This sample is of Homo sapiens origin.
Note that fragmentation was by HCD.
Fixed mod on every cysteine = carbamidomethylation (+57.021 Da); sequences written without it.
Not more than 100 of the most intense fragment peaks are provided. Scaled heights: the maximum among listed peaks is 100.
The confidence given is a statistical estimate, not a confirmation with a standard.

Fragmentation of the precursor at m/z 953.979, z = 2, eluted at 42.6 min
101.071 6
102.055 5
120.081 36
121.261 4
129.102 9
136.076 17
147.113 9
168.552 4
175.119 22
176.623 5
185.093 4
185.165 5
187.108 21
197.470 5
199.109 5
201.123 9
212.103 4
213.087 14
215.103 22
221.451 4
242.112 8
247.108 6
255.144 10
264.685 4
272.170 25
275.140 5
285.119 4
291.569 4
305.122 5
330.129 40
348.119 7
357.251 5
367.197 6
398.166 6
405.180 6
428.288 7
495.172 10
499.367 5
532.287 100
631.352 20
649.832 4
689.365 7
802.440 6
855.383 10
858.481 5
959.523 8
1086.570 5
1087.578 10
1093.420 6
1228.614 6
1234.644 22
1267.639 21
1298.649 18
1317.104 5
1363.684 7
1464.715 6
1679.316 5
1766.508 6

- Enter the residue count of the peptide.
  Residues: 16.

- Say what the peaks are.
  175.119 = y1 +R, 272.170 = y2 +P, 532.287 = y4 +PY, 631.352 = y5 +V, 858.481 = y7 +NL, 959.523 = y8 +T, 1087.578 = y9 +Q, 1234.644 = y10 +F, 1363.684 = y11 +E, 215.103 = b2 +N[+0.9840]V, 330.129 = b3 +D, 255.144 = y2-NH3, 187.108 = a2, 101.071 = Imm-Q, 102.055 = Imm-E, 120.081 = Imm-F, 136.076 = Imm-Y

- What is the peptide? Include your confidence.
  N[+0.9840]VDLTEFQTNLVPYPR, probability 99%

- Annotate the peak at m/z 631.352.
  The peak at m/z 631.352 belongs to y5, i.e. the last 5 residues (VPYPR), charge 1+.

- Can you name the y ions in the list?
  y1, y2, y4, y5, y7, y8, y9, y10 and y11.